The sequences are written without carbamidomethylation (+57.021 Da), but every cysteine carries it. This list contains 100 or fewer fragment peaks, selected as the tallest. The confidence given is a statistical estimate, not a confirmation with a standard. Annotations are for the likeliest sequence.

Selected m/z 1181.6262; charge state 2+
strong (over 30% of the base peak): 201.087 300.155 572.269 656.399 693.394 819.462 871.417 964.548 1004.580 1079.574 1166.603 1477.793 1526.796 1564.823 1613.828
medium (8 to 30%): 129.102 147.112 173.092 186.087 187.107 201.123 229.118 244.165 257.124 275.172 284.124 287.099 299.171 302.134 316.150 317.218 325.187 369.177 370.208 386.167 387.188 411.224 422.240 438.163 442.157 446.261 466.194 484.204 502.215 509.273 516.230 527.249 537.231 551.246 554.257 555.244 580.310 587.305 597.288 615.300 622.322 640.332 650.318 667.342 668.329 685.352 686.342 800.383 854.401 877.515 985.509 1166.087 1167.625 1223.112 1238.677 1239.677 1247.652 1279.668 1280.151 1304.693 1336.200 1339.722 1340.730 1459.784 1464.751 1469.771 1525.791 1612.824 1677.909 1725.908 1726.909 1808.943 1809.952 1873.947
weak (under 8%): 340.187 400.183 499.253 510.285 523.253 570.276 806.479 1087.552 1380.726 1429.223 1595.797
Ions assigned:
  147.112 y1
  275.172 y3
  422.240 y4
  509.273 y5
  580.310 y6
  693.394 y7
  806.479 y8
  877.515 y9
  964.548 y10
  1079.574 y11
  1166.603 y12
  1380.726 y14
  1477.793 y15
  1564.823 y16
  1677.909 y17
  187.107 b2
  572.269 b6
  685.352 b7
  129.102 y1-H2O
  201.123 y2-NH3
  1459.784 y15-H2O
  325.187 b4-H2O
  554.257 b6-H2O
  555.244 b6-NH3
  667.342 b7-H2O
  668.329 b7-NH3
  287.099 int. GND
  316.150 int. LSN[+0.9840]
  370.208 int. VVGN
  386.167 int. VGND
  387.188 int. N[+0.9840]SAI
  400.183 int. GNDL
  510.285 y5 13C
  1167.625 y12 13C
Leading candidate: SVVGNDLLSPTLSN[+0.9840]SAILASFGAK
Certainty: 99%
PTMs: deamidation on N14 | Elemental formula: C104H172N26O36 | Monoisotopic mass: 2361.2428 Da | Precursor neutral mass: 2361.238 Da | Residues whose order the peaks leave open: S1-V2, V3-D6, T11-L12, G22-A23

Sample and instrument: organism=Borreliella burgdorferi. Sample conditions: run type: fraction series; strain: B31-5A4; extract: total proteome, high pH reversed-phase fractionation; fraction: fraction 8.